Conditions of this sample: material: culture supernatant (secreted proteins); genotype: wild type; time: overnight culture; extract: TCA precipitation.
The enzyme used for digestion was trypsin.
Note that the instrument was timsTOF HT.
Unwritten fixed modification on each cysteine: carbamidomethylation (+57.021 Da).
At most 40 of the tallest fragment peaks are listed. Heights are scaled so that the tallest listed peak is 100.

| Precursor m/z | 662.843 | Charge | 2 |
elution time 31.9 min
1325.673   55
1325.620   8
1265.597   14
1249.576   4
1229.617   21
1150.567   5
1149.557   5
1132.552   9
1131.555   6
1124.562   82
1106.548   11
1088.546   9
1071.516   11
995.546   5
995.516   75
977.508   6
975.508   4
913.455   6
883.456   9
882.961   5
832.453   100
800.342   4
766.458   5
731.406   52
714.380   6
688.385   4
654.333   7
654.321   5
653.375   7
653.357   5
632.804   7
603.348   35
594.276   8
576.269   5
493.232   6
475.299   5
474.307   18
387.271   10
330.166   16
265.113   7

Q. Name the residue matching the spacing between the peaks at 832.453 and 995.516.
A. Gap of 163.063 observed, consistent with residue mass 163.063 for tyrosine (Y).

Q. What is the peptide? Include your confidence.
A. SIEYTQESVLR (prob. 0.99)

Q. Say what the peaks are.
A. 832.453 y(7); 1124.562 y(9); 995.516 y(8); 731.406 y(6); 603.348 y(5); 474.307 y(4); 330.166 b(3); 1106.548 y(9)-H2O; 387.271 y(3); 1132.552 b(10)-H2O; 594.276 b(5); 654.333 prec-NH3 2+; 714.380 y(6)-NH3; 493.232 b(4); 977.508 y(8)-H2O; 576.269 b(5)-H2O; 1150.567 b(10)

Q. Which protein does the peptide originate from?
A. Uncharacterized protein (D1632_13200, A0A3M7L9A7), residues 186 to 196.